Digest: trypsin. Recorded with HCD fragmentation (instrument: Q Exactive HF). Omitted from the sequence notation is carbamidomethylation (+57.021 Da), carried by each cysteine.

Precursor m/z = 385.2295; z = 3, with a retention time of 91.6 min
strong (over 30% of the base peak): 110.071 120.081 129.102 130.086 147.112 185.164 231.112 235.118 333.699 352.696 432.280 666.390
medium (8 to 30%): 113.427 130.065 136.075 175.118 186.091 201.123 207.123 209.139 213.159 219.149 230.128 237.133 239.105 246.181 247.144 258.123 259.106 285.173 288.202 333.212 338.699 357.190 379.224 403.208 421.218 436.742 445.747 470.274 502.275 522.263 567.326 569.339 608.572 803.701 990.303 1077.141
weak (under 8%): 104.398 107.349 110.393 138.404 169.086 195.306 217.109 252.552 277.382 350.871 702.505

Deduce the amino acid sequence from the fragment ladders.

The precursor at m/z 385.2295 with charge 3+ has a neutral mass of 1152.667 Da.

y-ion ladder, read starting at the C-terminus, from H2O plus a proton (19.018):
y1 147.112: +128.094 = K
y2 246.181: +99.069 = V
y3 333.212: +87.031 = S
y4 432.280: +99.068 = V
y5 569.339: +137.059 = H
y6 666.390: +97.051 = P
Subtract the last y ion from the whole peptide (MH+): 487.28 = unidentified residues

Result: <gap 487.28>PHVSVK, incomplete where a mass is shown.

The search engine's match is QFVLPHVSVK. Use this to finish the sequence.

- QFVL: calculated 487.279, observed 487.28
The peptide's calculated mass is 1152.666 Da.

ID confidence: almost certain
Peak assignments:
147.112,y1+
246.181,y2+
333.212,y3+
432.280,y4+
569.339,y5+
285.173,y5++
666.390,y6+
333.699,y6++
129.102,y1-H2O+
130.086,y1-NH3+
258.123,b2-H2O+
259.106,b2-NH3+
357.190,b3-H2O+
470.274,b4-H2O+
567.326,b5-H2O+
352.696,b6-H2O++
445.747,b8-H2O++
379.224,p-H2O+++
185.164,VL-CO internal
207.123,PH-CO internal
209.139,HV-CO internal
213.159,VL internal
219.149,FV-CO internal
235.118,PH internal
237.133,HV internal
247.144,FV internal
421.218,PHVS internal
110.071,imm. H
120.081,imm. F